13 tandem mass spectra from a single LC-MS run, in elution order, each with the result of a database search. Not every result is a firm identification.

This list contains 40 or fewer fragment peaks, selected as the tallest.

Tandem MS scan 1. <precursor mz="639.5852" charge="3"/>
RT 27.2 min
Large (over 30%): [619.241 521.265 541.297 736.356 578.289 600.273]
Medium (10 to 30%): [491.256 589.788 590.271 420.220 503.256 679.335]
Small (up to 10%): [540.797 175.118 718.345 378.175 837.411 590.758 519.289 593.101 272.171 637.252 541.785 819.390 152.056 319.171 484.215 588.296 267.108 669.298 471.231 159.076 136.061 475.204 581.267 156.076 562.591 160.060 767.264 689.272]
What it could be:
#1 S[Phospho]RTGSES[Phospho]SQTGTSATSGR - unlikely, 30%
#2 SRTGS[Phospho]ES[Phospho]SQTGTSATSGR - unlikely, 25%
#3 S[Phospho]RTGSESS[Phospho]QTGTSATSGR - unlikely, 10%
#4 SRT[Phospho]GSES[Phospho]SQTGTSATSGR - unlikely, 10%
#5 none of these - unlikely, 25%
Localization is not certain.
What each peak is (top candidate): y1 = 175.118; y3 = 319.171; y4 = 420.220; y5 = 491.256; y6 = 578.289; y7 = 679.335; y8 = 736.356; y9 = 837.411; y8-18 = 718.345; y9-18 = 819.390; y14-98(2+) = 669.298; b5-98 = 471.231; b6-98 = 600.273; b7-98 = 767.264

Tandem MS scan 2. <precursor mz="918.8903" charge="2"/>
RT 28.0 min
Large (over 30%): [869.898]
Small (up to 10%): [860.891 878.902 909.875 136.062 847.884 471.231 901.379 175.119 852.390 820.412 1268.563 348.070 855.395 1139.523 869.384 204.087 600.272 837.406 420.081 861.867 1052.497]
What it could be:
#1 SRTGS[Phospho]ESSQTGTSATSGR - possible, 40%
#2 S[Phospho]RTGSESSQTGTSATSGR - unlikely, 35%
#3 SRT[Phospho]GSESSQTGTSATSGR - unlikely, 15%
Localization is not certain.
What each peak is (top candidate): y1 = 175.119; y9 = 837.406; y11 = 1052.497; y12 = 1139.523; y13 = 1268.563; b5-98 = 471.231; b6-98 = 600.272; prec-98(2+) = 869.898; prec-18(2+) = 909.875

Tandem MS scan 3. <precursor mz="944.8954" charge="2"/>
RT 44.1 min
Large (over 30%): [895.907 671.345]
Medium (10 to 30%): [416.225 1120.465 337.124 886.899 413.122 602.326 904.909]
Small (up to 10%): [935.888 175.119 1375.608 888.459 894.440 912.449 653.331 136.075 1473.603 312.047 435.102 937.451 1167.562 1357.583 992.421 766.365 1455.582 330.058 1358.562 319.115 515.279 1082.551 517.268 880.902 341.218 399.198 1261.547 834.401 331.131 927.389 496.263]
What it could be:
#1 SGDRSGYSS[Phospho]PGSPGTPGSR - possible, 45%
#2 SGDRSGYSSPGS[Phospho]PGTPGSR - unlikely, 35%
#3 SGDRSGYS[Phospho]SPGSPGTPGSR - unlikely, 10%
#4 none of these - unlikely, 10%
Localization is not certain.
What each peak is (top candidate): y1 = 175.119; y4 = 416.225; y5 = 517.268; y7 = 671.345; y10 = 912.449; y15 = 1473.603; y4-17 = 399.198; y7-18 = 653.331; y10-18 = 894.440; y16-98(2+) = 766.365; b12-98 = 1120.465; b15-98 = 1375.608; prec-98(2+) = 895.907; prec-18(2+) = 935.888; Imm-Y = 136.075

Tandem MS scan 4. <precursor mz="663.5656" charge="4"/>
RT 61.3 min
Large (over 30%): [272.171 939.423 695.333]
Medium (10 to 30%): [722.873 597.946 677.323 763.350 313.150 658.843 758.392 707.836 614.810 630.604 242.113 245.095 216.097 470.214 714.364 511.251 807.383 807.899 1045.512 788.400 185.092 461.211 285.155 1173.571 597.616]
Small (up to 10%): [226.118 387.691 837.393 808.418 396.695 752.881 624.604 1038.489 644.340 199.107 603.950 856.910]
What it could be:
#1 SPGAPTPSPM[Oxidation]VAQGTQTPHRPST[Phospho]PR - possible, 55%
#2 SPGAPTPSPM[Oxidation]VAQGTQT[Phospho]PHRPSTPR - unlikely, 20%
#3 SPGAPTPSPM[Oxidation]VAQGTQTPHRPS[Phospho]TPR - unlikely, 10%
#4 none of these - unlikely, 15%
Localization is not certain.
What each peak is (top candidate): y2 = 272.171; y12(2+) = 707.836; y14(2+) = 807.383; y15(2+) = 856.910; b2 = 185.092; b3 = 242.113; b4 = 313.150; b6 = 511.251; b8 = 695.333; b10 = 939.423; b11 = 1038.489; y12-98(2+) = 658.843; y13-98(2+) = 722.873; y13-17(2+) = 763.350; y14-98(2+) = 758.392; b8-18 = 677.323; a4 = 285.155; int(PT) = 199.107; int(PGA) = 226.118; int(PM[Oxidation]) = 245.095

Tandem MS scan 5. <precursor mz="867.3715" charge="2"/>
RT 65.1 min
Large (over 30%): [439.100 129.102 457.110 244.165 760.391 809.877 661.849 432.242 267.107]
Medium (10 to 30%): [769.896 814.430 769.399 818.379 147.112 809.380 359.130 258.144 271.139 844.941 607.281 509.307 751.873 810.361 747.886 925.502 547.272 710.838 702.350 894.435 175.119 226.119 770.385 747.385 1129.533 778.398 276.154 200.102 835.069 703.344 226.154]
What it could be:
#1 NTS[Phospho]AEKELSSPVS[Phospho]PK - likely, 70%
#2 NT[Phospho]SAEKELSSPVS[Phospho]PK - unlikely, 20%
#3 NTSAEKELSS[Phospho]PVS[Phospho]PK - unlikely, 5%
Localization is not certain.
What each peak is (top candidate): y1 = 147.112; y2 = 244.165; y5 = 607.281; y8 = 894.435; y14(2+) = 810.361; y1-18 = 129.102; y2-18 = 226.154; y5-98 = 509.307; y9-98 = 925.502; y13-98(2+) = 710.838; prec-98(2+) = 818.379

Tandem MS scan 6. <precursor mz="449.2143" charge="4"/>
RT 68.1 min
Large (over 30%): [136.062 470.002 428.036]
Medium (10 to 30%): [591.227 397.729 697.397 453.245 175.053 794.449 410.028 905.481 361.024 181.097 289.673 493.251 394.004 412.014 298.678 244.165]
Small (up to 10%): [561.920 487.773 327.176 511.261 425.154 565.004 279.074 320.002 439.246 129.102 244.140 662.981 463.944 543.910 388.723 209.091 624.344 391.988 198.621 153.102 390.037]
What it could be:
#1 SRT[Phospho]PSLPT[Phospho]PPAREPK - probable, 90%
#2 S[Phospho]RTPSLPT[Phospho]PPAREPK - unlikely, 5%
Localization is not certain.
Order not fixed by the main ion series: S1-R2, P4-T8, P10-E13, P14-K15
What each peak is (top candidate): y2 = 244.165; y6 = 697.397; y7 = 794.449; y7(2+) = 397.729; b2 = 244.140; b3 = 425.154; y1-18 = 129.102; y7-18(2+) = 388.723; y8-98(2+) = 439.246; y9-98(2+) = 487.773; b3-98 = 327.176; b5-98 = 511.261; b5-18 = 591.227; b6-98 = 624.344

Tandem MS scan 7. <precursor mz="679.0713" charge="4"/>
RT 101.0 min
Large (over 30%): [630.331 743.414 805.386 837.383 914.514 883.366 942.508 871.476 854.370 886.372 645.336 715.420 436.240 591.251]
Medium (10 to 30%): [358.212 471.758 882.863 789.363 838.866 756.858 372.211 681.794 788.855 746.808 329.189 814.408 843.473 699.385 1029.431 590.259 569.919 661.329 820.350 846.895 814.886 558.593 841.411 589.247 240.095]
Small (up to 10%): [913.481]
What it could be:
#1 TARPFGIQAPGGTSQM[Oxidation]ERS[Phospho]PMLER - possible, 55%
#2 TARPFGIQAPGGTS[Phospho]QM[Oxidation]ERSPMLER - unlikely, 20%
#3 TARPFGIQAPGGT[Phospho]SQM[Oxidation]ERSPMLER - unlikely, 10%
#4 TARPFGIQAPGGTS[Phospho]QMERSPM[Oxidation]LER - unlikely, 5%
Localization is not certain.
What each peak is (top candidate): y5 = 645.336; y15(2+) = 886.372; y15(3+) = 591.251; b3 = 329.189; b6 = 630.331; b7 = 743.414; b7(2+) = 372.211; b8 = 871.476; b8(2+) = 436.240; b9 = 942.508; b9(2+) = 471.758; y14-98(2+) = 788.855; y15-98(2+) = 837.383; y15-64(2+) = 854.370; a7 = 715.420; a8 = 843.473; a9 = 914.514; y14-98(2+) isotope = 789.363

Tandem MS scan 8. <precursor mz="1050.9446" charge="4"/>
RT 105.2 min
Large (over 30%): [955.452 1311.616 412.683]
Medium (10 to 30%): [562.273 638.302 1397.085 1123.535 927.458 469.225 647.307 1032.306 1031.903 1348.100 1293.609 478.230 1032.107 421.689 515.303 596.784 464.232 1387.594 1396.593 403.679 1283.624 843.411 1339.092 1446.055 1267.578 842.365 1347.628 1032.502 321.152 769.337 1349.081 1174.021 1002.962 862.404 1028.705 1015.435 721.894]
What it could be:
#1 SRGEHSSTLPASTPSYTSGTS[Phospho]PTSLSSLEEDSDSS[Phospho]PSRR - possible, 40%
#2 SRGEHSSTLPASTPSYTSGTS[Phospho]PTSLSSLEEDSDS[Phospho]SPSRR - unlikely, 5%
#3 none of these - possible, 55%
Localization is not certain.
What each peak is (top candidate): y4 = 515.303; y6 = 769.337; y18(2+) = 1015.435; b8 = 842.365; b8(2+) = 421.689; b9 = 955.452; b9(2+) = 478.230; b11 = 1123.535; b11(2+) = 562.273; b13 = 1311.616; b20(2+) = 1002.962; y26-98(2+) = 1396.593; b8-18(2+) = 412.683; b9-18(2+) = 469.225; b12-18(2+) = 596.784; b13-18 = 1293.609; b13-18(2+) = 647.307; a9 = 927.458; a13 = 1283.624; y26-98(2+) isotope = 1397.085

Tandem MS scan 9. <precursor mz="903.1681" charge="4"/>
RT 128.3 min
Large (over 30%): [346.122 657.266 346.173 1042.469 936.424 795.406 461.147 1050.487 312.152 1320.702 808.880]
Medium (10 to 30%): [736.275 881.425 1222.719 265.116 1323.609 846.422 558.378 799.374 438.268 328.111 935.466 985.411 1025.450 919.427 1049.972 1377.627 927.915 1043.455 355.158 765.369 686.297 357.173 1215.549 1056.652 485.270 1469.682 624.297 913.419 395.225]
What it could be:
#1 YTVPLPSPVQDSENLS[Phospho]GESGSFYEGTDDKVRR - probable, 85%
#2 YTVPLPSPVQDSENLSGES[Phospho]GSFYEGTDDKVRR - unlikely, 5%
Localization is not certain.
Order not fixed by the main ion series: Y1-T2, V3-L15, S16-E18, G20-D28, K29-R32
What each peak is (top candidate): y4 = 558.378; y13(2+) = 765.369; y14(2+) = 808.880; y17(2+) = 985.411; b2 = 265.116; y17-98(2+) = 936.424; y25-98(2+) = 1377.627; b3-18 = 346.173; int(ENL) = 357.173; int(PLPS) = 395.225; int(PSPVQD) = 624.297

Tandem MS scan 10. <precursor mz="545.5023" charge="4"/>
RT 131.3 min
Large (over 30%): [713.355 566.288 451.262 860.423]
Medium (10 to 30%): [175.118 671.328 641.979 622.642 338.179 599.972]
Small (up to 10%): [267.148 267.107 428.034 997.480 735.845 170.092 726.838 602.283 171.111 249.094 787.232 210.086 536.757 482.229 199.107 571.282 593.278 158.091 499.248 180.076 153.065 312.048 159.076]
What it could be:
#1 GGTS[Phospho]PTKESKEHFFDLYR - likely, 80%
#2 GGT[Phospho]SPTKESKEHFFDLYR - unlikely, 10%
#3 GGTSPT[Phospho]KESKEHFFDLYR - unlikely, 5%
Localization is not certain.
What each peak is (top candidate): y1 = 175.118; y2 = 338.179; y3 = 451.262; y4 = 566.288; y5 = 713.355; y6 = 860.423; y7 = 997.480; y7(2+) = 499.248; y10(2+) = 671.328; y11(2+) = 735.845; y1-17 = 158.091; y11-18(2+) = 726.838; int(GT) = 159.076; int(PT-28) = 171.111; int(PT) = 199.107; int(EH-18) = 249.094; int(EH) = 267.107; int(SKEH) = 482.229

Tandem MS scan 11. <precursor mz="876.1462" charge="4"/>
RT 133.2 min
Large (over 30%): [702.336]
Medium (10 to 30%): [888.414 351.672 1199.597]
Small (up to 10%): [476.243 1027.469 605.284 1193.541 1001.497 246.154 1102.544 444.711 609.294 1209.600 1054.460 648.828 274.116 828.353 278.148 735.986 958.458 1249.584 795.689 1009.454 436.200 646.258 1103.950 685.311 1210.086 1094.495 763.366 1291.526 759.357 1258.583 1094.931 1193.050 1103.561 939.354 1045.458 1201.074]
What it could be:
#1 ERSEKEAQS[Phospho]PS[Phospho]PPHPISMGPPTLWPETEAR - likely, 75%
#2 ERSEKEAQS[Phospho]PSPPHPIS[Phospho]MGPPTLWPETEAR - unlikely, 10%
#3 none of these - unlikely, 15%
Localization is not certain.
What each peak is (top candidate): y2 = 246.154; y4 = 476.243; y5 = 605.284; y6 = 702.336; y6(2+) = 351.672; y7 = 888.414; y7(2+) = 444.711; y8 = 1001.497; y9 = 1102.544; y10 = 1199.597; y11(2+) = 648.828; b6 = 759.357; b8 = 958.458; y6-17 = 685.311; y7-17(2+) = 436.200; b9-98 = 1027.469; b11-98 = 1291.526; b11-98(2+) = 646.258; b19-98(2+) = 1054.460; b19-17(2+) = 1094.931; b23-98(2+) = 1258.583

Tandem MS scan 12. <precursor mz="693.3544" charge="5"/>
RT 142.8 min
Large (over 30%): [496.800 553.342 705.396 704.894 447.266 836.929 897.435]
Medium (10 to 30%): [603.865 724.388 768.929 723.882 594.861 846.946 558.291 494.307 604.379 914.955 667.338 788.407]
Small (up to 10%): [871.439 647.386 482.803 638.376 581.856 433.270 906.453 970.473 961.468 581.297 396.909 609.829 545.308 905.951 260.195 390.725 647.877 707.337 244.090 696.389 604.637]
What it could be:
#1 RRPTPATLVLTSDQSS[Phospho]PEIDEDRIPNPHLK - probable, 95%
Order not fixed by the main ion series: R1-T7, S15-S16, D22-I24, P25-N26, P27-H28, L29-K30
What each peak is: y2 = 260.195; y4 = 494.307; y6 = 705.396; y9(2+) = 545.308; y10(2+) = 609.829; y11(2+) = 667.338; y12(2+) = 723.882; y13(2+) = 788.407; y14(2+) = 836.929; y14(3+) = 558.291; b7(2+) = 390.725; b8(2+) = 447.266; b9(2+) = 496.800; b10(2+) = 553.342; b11(2+) = 603.865; b12(2+) = 647.386; b13(2+) = 704.894; b14(2+) = 768.929; y15-98(2+) = 871.439; y16-98(2+) = 914.955; b11-18(2+) = 594.861; b12-18(2+) = 638.376; b16-98(2+) = 846.946; int(DQ) = 244.090; y12(2+) isotope = 724.388

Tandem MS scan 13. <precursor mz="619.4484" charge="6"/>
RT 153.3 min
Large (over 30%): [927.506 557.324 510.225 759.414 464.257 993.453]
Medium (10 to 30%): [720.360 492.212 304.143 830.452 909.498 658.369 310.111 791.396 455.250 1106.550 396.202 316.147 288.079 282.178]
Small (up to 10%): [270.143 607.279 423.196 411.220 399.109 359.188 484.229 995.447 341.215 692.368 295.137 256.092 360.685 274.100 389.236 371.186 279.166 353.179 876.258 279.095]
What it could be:
#1 GHDLSPLASDILTNTS[Phospho]GSMDEGDDYLPATTPALEK - unlikely, 25%
#2 GHDLSPLASDILTNTSGS[Phospho]MDEGDDYLPATTPALEK - unlikely, 25%
#3 GHDLSPLASDILT[Phospho]NTSGSMDEGDDYLPATTPALEK - unlikely, 20%
#4 GHDLSPLASDILTNT[Phospho]SGSMDEGDDYLPATTPALEK - unlikely, 15%
#5 none of these - unlikely, 15%
Localization is not certain.
What each peak is (top candidate): y3 = 389.236; y5 = 557.324; y5(2+) = 279.166; y6 = 658.369; y7 = 759.414; y8 = 830.452; y9 = 927.506; y9(2+) = 464.257; b3 = 310.111; b4 = 423.196; b5 = 510.225; b6 = 607.279; b6(2+) = 304.143; b7 = 720.360; b7(2+) = 360.685; b8 = 791.396; b8(2+) = 396.202; b10 = 993.453; y9-18 = 909.498; y9-18(2+) = 455.250; b5-18 = 492.212; b6-18(2+) = 295.137; a7 = 692.368; int(ASD-18) = 256.092; int(PAT) = 270.143; int(ASD) = 274.100; int(DY) = 279.095; int(PLA) = 282.178; int(GDD) = 288.079; int(DLS) = 316.147; int(PATT) = 371.186; int(PALE) = 411.220

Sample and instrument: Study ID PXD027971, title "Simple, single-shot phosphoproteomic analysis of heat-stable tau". The study's record names Macaca mulatta and Rattus norvegicus. Experimental condition: material: dorsolateral prefrontal cortex; time: 25.3 years of age; age group: aged; extract: heat-stable fraction, TiO2 phosphopeptide enrichment. The digestion used trypsin. Mass spectrometer: Q Exactive.